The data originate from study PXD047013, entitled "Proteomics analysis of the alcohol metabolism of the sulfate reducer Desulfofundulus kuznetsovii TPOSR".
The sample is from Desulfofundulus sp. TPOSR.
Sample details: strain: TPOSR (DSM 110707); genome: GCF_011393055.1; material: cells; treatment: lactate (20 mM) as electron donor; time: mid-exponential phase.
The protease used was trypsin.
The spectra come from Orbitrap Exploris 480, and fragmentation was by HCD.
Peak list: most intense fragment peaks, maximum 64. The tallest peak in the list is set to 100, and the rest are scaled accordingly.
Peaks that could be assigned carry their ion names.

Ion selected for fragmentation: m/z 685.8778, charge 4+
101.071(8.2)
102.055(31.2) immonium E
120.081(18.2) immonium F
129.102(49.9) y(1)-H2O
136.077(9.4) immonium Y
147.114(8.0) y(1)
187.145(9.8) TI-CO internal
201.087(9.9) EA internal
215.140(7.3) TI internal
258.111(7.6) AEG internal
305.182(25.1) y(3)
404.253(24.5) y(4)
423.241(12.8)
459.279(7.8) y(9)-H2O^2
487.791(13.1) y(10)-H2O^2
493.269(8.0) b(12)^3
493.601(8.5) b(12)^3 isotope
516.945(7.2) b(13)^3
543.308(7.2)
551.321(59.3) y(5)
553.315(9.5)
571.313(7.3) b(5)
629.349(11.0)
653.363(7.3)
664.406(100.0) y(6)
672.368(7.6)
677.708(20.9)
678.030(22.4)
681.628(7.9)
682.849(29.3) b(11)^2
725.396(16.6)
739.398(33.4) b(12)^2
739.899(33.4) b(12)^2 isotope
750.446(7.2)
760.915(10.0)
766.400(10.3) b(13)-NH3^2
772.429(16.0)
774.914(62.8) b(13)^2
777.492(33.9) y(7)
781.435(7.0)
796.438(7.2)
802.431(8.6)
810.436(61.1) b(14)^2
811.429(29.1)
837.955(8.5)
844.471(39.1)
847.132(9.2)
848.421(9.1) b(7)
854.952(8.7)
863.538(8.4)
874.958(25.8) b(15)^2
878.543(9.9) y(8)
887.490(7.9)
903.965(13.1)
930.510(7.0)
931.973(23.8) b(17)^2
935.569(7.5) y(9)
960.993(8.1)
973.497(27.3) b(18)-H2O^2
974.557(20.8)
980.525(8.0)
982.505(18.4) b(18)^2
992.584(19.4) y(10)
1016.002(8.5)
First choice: KIEEAYNFVRNLAAEGGTILFVGTK, probability 0.99
Modifications: none; Monoisotopic mass: 2739.4596 Da; Matched intensity: 69%; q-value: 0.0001; Protein: Small ribosomal subunit protein uS2 (rpsB, A0A1M6B2R9); Location: 49-73; Residues whose order the peaks leave open: K1-A5, Y6-N7, F8-N11, G23-T24